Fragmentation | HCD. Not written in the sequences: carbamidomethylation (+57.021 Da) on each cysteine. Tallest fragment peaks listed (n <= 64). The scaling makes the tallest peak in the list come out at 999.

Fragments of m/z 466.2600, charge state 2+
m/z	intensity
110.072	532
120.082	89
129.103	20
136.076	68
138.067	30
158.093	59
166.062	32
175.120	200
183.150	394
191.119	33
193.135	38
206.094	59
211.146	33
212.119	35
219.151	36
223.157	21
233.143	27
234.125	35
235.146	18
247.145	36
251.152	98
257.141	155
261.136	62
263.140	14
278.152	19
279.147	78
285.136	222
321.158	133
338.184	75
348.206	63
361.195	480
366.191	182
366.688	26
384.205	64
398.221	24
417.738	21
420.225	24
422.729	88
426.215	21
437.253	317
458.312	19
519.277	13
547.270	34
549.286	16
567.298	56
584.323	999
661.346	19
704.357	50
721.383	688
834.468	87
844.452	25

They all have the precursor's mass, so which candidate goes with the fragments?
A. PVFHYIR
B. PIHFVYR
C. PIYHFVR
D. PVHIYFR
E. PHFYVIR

It's B: PIHFVYR.

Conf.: 0.90
Ions assigned: 584.323 is y4 | 721.383 is y5 | 110.072 is immonium H | 361.195 is y5^2 | 183.150 is a2 | 437.253 is y3 | 285.136 is internal-HF | 175.120 is y1 | 257.141 is internal-HF-CO | 321.158 is y2-NH3 | 251.152 is internal-IH | 120.082 is immonium F | 834.468 is y6 | 338.184 is y2 | 136.076 is immonium Y | 384.205 is internal-HFV | 348.206 is b3 | 158.093 is y1-NH3 | 567.298 is y4-NH3 | 704.357 is y5-NH3 | 193.135 is b2-H2O | 219.151 is internal-FV-CO | 247.145 is internal-FV | 547.270 is internal-HFVY | 211.146 is b2 | 398.221 is internal-IHF | 420.225 is y3-NH3 | 223.157 is internal-IH-CO | 417.738 is y6^2 | 235.146 is internal-VY-CO | 263.140 is internal-VY